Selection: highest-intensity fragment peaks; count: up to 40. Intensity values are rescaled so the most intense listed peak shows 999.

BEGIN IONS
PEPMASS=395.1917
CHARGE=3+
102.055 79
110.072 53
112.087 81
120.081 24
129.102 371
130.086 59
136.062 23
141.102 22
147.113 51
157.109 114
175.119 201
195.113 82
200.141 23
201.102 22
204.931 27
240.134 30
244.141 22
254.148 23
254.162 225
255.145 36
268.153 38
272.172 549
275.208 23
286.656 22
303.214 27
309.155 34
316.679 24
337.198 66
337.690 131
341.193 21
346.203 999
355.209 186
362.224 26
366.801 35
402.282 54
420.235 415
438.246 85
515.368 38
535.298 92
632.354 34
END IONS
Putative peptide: unknown
Measured neutral mass: 1182.553 Da

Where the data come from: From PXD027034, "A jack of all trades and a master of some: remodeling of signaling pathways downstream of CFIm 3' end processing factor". This sample is of Homo sapiens origin. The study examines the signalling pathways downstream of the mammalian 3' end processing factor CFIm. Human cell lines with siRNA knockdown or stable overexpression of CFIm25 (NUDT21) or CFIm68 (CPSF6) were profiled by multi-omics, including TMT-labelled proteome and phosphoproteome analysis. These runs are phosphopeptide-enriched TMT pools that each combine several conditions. Sample conditions: material: cultured cells (cell line). Acquired on Q Exactive HF.